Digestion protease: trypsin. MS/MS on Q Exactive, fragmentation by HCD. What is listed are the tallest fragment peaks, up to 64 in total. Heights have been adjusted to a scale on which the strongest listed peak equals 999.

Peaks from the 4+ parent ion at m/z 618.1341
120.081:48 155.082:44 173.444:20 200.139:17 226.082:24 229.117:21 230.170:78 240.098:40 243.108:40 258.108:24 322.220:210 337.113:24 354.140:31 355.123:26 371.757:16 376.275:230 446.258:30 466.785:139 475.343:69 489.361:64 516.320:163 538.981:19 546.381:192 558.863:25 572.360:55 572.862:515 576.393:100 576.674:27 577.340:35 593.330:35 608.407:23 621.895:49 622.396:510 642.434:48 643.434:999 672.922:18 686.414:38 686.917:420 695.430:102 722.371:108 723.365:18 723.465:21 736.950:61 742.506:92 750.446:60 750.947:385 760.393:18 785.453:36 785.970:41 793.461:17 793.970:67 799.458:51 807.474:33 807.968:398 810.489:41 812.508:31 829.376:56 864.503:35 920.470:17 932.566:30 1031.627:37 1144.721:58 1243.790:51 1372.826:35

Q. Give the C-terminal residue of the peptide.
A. Lysine [K].

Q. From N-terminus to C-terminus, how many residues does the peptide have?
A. Length: 16 residues.

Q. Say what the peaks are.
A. 376.275 (y1) | 489.361 (y2) | 546.381 (y3) | 643.434 (y4) | 322.220 (y4^2+) | 742.506 (y5) | 371.757 (y5^2+) | 932.566 (b4) | 466.785 (b4^2+) | 1031.627 (b5) | 516.320 (b5^2+) | 1144.721 (b6) | 572.862 (b6^2+) | 1243.790 (b7) | 622.396 (b7^2+) | 1372.826 (b8) | 686.917 (b8^2+) | 750.947 (b9^2+) | 807.968 (b10^2+) | 864.503 (b11^2+) | 799.458 (b10-NH3^2+) | 155.082 (int(PG)) | 229.117 (int(VE)) | 240.098 (int(EQ-H2O)) | 243.108 (int(QN)) | 258.108 (int(EQ)) | 230.170 (cleaved tag)

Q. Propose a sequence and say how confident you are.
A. [TMT6plex]-K[TMT6plex]MVDVLVEQNIVPGIK[TMT6plex]
Assignment confidence: 99%

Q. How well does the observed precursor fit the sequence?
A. Since the calculated m/z is 618.1325, the error works out to +2.6 ppm.

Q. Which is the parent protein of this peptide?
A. Fructose-bisphosphate aldolase 1, chloroplastic (FBA1, Q9SJU4), residues 132 to 147; the same sequence is also encoded elsewhere (other genes: 3).